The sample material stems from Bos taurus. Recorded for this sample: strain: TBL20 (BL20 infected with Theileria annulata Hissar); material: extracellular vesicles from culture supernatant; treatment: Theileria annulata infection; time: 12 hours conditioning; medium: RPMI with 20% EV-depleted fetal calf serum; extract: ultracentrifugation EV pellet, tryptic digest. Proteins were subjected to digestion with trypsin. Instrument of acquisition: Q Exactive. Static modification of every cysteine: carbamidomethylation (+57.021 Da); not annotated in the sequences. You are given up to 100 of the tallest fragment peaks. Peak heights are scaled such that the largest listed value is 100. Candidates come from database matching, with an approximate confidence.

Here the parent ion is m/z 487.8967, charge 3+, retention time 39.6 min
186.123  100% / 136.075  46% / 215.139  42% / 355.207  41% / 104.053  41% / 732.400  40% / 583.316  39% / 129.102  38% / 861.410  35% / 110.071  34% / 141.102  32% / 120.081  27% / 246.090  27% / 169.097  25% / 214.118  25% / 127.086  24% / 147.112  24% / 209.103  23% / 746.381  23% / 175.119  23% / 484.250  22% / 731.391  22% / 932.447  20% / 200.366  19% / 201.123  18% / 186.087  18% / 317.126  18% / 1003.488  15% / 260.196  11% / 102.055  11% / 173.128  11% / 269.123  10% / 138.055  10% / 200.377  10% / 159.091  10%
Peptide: NVMNAADYVEHAK (prob. 99%)
Molecular formula: C62H96N18O21S
Calculated monoisotopic mass: 1460.6718 Da
Error: -2.4 ppm
Share of listed intensity explained: 66%
Backbone bonds with an ion: 9 of 12
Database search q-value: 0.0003
Protein: Syntaxin 2 (STX2, F1MNQ8)
Species: Bos taurus
Neutral mass: 1460.668 Da
Residues the ladder does not order: N1-V2, M3-N4, H11-A12
Peak identities:
ion	m/z
immonium E	102.055
immonium M	104.053
immonium H	110.071
y1-H2O	129.102
immonium Y	136.075
y1	147.112
int. NA	186.087
a2	186.123
y2-NH3	201.123
int. HA	209.103
b2	214.118
int. MN	246.090
int. MNA	317.126
y3	355.207
y4	484.250
y5	583.316
y6	746.381
y7	861.410
y8	932.447
y9	1003.488